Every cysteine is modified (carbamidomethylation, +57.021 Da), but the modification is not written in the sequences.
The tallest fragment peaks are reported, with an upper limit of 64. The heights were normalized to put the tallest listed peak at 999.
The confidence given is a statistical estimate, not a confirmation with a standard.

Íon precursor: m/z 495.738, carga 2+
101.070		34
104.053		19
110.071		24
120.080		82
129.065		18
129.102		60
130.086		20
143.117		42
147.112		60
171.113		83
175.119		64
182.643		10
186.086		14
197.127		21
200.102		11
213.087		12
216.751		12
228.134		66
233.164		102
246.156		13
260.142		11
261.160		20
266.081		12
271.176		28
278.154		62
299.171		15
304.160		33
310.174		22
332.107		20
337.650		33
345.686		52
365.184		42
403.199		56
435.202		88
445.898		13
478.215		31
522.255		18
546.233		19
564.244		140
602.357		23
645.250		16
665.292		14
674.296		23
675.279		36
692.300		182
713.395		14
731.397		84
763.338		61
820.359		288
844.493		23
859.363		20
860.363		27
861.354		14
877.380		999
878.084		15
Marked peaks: 101.070 (Imm-Q) | 104.053 (Imm-M) | 129.065 (internal-GA) | 143.117 (a2) | 171.113 (b2) | 175.119 (y1) | 186.086 (internal-GGA) | 200.102 (internal-AQ) | 228.134 (b3) | 271.176 (a4) | 299.171 (b4) | 304.160 (y2) | 337.650 (y5-H2O(2+)) | 435.202 (y3) | 546.233 (y4-H2O) | 564.244 (y4) | 674.296 (y5-H2O) | 675.279 (y5-NH3) | 692.300 (y5) | 763.338 (y6) | 820.359 (y7) | 859.363 (y8-H2O) | 860.363 (y8-NH3) | 877.380 (y8)
First choice: IGGAQEMER - 99%
Monoisotopic mass: 989.4600 Da; Bonds covered: 8 of 8; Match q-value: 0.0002; Precursor neutral mass: 989.461 Da

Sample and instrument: The proteins were cleaved with trypsin. The instrument used was Orbitrap Fusion Lumos.